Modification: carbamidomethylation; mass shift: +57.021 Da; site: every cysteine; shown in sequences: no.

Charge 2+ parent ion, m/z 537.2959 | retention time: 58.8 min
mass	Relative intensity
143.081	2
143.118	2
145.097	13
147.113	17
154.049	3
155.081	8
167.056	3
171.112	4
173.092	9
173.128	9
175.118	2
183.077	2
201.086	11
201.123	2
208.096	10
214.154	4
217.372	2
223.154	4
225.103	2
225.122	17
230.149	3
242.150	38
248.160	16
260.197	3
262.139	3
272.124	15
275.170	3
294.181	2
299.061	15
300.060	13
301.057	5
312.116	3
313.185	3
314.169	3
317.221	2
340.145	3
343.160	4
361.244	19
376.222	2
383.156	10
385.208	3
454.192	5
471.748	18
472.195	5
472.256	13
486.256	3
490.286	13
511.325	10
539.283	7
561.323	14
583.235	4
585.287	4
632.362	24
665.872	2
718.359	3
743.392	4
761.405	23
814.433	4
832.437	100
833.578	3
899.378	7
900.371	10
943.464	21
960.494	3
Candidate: LQAEAAELTK
Confidence: high
PTMs: none
Formula: C46H80N12O17
Calculated monoisotopic mass: 1072.5764 Da
Mass error: +0.8 ppm
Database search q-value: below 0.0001
Peak annotations:
143.081: internal-AA
147.113: y1
173.092: internal-AE-CO
183.077: internal-AE-H2O
201.086: internal-AE
214.154: a2
225.122: b2-NH3
230.149: y2-H2O
242.150: b2
248.160: y2
272.124: internal-AEA
313.185: b3
314.169: internal-AEL
343.160: internal-AEAA
361.244: y3
385.208: internal-AAEL
471.748: y9-H2O++
490.286: y4
561.323: y5
632.362: y6
743.392: y7-H2O
761.405: y7
814.433: y8-H2O
832.437: y8
943.464: y9-NH3
960.494: y9

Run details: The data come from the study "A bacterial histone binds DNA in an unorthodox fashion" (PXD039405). Sample conditions: organism: Bdellovibrio bacteriovorus; material: cells; extract: whole cell extract; method: Q Exactive, HCD, 120 min gradient. Digestion protease: trypsin. Fragmentation was carried out by HCD.